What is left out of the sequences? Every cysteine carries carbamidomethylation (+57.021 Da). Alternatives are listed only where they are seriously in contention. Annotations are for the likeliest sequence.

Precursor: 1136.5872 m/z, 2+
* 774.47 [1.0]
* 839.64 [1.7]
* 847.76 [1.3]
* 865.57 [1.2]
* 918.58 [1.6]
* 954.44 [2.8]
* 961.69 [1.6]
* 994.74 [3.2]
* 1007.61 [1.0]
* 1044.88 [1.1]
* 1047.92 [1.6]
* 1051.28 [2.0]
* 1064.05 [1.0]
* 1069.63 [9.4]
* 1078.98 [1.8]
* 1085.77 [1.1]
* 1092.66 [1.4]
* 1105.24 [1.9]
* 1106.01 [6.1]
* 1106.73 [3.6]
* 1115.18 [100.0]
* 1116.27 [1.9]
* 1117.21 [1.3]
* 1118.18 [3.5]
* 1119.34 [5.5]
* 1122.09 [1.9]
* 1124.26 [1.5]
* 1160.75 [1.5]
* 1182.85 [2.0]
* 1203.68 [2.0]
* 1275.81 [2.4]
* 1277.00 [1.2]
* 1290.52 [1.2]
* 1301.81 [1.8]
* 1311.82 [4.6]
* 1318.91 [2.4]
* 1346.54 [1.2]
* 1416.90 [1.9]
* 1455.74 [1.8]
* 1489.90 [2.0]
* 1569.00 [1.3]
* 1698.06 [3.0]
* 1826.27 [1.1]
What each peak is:
954.44  b(8)
1069.63  b(9)
1182.85  b(10)
1311.82  b(11)
1318.91  y(11)
1698.06  b(15)
Ranking:
#1 IKLEQQVDDLEGSLEQEK(carb)K: highly likely, 85%
#2 none of these: less likely, 15%
Modifications: carbamylation on K18
Elemental formula: C96H162N26O37
Precursor error: +0.2 ppm
Order taken from the database: I1-D8, G12-E15, Q16-K19

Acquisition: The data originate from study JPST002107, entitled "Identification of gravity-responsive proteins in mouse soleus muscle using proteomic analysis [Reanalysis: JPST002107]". The origin of the sample is Mus musculus. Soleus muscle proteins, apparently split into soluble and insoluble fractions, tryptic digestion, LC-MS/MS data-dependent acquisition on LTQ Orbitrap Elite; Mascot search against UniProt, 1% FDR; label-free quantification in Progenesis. The sample: strain: C57BL/6J; material: soleus muscle; treatment: hindlimb unloading. Digested with trypsin. The measurements were made on LTQ Orbitrap Elite. Fragments were measured at unit resolution, so match them within 0.5 m/z.